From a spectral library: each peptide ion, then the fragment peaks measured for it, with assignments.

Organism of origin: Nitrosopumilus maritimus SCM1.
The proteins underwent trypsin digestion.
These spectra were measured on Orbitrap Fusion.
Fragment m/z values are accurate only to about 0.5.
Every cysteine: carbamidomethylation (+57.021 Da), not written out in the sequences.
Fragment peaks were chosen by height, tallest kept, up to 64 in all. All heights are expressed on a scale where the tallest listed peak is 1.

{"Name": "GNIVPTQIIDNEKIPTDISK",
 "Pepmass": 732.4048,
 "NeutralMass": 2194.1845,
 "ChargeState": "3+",
 "mzs": [147.1,155.1,172.1,185.2,234.2,240.2,257.2,258.2,275.2,285.2,286.2,309.2,327.2,339.2,347.2,356.2,384.3,412.3,440.3,441.3,540.3,553.4,588.9,597.4,597.9,604.8,605.1,646.9,647.4,660.4,661.4,668.4,773.5,799.0,805.5,806.5,807.5,808.0,858.1,858.5,859.0,863.5,898.1,898.6,904.5,905.6,906.6,907.0,907.5,908.0,956.1,956.5,957.0,991.9,992.5,1144.7,1145.7,1152.7,1153.7,1259.7,1260.7,1372.8,1373.8,1485.9],
 "intensities": [0.05,0.05,0.43,0.07,0.08,0.08,0.20,0.05,0.05,0.69,0.10,0.09,0.16,0.11,0.06,0.05,0.13,0.06,0.12,0.05,0.05,0.07,0.05,0.11,0.07,0.09,0.13,0.05,0.06,0.41,0.19,0.05,0.07,0.05,0.15,0.05,0.06,0.06,0.07,0.06,0.04,0.05,0.05,0.07,0.20,0.07,0.87,1.00,0.62,0.16,0.16,0.20,0.14,0.05,0.05,0.06,0.04,0.12,0.11,0.08,0.07,0.10,0.11,0.05],
 "assignment": ["y1","b2-NH3","b2","","y2","","a3","","","b3","","","","","y3","","b4","","","","","","","","","","y16 3+","","","y6","y6 isotope","","y7","","b8-H2O","","y14 2+","","y15 2+","","","","","","","","y16 2+","","","","y17 2+","","","","","y10","y10 isotope","","","y11","y11 isotope","y12","","y13"]}
Match probability: 99%